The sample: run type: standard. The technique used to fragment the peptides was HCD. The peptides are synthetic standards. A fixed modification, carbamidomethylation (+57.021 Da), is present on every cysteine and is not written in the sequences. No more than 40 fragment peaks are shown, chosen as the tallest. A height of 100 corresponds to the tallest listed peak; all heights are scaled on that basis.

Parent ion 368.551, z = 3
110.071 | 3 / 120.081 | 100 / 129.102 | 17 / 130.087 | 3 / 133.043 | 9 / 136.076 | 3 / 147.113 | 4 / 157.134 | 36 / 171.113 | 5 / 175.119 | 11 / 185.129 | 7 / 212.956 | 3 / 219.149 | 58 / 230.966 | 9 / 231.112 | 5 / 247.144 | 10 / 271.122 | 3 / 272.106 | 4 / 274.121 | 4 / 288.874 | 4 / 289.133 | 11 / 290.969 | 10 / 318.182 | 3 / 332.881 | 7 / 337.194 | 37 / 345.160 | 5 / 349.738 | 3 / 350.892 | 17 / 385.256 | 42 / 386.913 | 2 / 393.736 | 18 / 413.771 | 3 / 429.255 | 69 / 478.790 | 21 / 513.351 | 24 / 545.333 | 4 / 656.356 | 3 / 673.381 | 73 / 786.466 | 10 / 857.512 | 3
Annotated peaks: 175.119 y1, 385.256 y3, 513.351 y4, 673.381 y5, 337.194 y5²⁺, 786.466 y6, 393.736 y6²⁺, 429.255 y7²⁺, 478.790 y8²⁺, 247.144 b2, 318.182 b3, 656.356 y5-NH3, 219.149 a2, 157.134 internal-AI-CO, 171.113 internal-VA, 185.129 internal-AI, 274.121 internal-IC, 289.133 internal-CK, 345.160 internal-AIC, 120.081 imm F, 133.043 imm C(cam)
Match: FVAICKPLR (confidence 0.99)
Elemental formula: C51H86N14O11S
Monoisotopic mass: 1102.6321 Da
Intensity explained: 84%
Bonds covered: 7 of 8
Measured neutral mass: 1102.631 Da